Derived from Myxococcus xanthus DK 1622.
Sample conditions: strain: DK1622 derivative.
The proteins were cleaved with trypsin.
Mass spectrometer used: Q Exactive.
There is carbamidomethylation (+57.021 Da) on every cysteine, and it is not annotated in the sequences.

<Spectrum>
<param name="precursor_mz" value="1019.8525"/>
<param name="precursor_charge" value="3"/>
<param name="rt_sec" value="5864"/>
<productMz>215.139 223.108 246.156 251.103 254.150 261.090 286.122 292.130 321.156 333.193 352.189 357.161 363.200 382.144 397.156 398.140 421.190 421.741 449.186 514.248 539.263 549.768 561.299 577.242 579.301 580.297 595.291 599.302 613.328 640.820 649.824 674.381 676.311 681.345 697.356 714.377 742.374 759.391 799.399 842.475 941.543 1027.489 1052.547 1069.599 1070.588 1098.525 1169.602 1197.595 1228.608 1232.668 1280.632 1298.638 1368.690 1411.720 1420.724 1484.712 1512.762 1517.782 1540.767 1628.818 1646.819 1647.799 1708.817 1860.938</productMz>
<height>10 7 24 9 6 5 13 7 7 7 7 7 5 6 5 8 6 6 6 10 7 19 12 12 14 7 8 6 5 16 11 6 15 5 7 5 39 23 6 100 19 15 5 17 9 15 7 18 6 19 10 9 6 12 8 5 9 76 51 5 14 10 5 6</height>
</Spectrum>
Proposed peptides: {"LDRDLEPGMAVTIEPGMYQVPAILSDAR": "high, 99%"}
Modified residues: none
Elemental formula: C133H217N35O43S2
Calculated monoisotopic mass: 3056.5311 Da
Residues whose order the peaks leave open: L1-L5, P7-M9, G16-M17, P21-A22, L24-D26, A27-R28
Assignments: 215.139 is internal-TI | 246.156 is y(2) | 286.122 is internal-PGM | 292.130 is internal-YQ | 357.161 is internal-PGMA | 421.741 is y(8) 2+ | 449.186 is internal-PGMY | 514.248 is b(9) 2+ | 549.768 is b(10) 2+ | 561.299 is y(5) | 577.242 is internal-PGMYQ | 599.302 is b(11) 2+ | 613.328 is b(5) | 640.820 is b(12)-H2O 2+ | 649.824 is b(12) 2+ | 674.381 is y(6) | 676.311 is internal-PGMYQV | 697.356 is b(13)-H2O 2+ | 714.377 is a(6) | 742.374 is b(6) | 759.391 is y(14) 2+ | 842.475 is y(8) | 941.543 is y(9) | 1027.489 is b(9) | 1069.599 is y(10) | 1098.525 is b(10) | 1169.602 is a(11) | 1197.595 is b(11) | 1232.668 is y(11) | 1280.632 is b(12)-H2O | 1298.638 is b(12) | 1411.720 is b(13) | 1420.724 is y(13) | 1517.782 is y(14) | 1540.767 is b(14) | 1628.818 is y(15)-H2O | 1646.819 is y(15) | 1860.938 is y(17)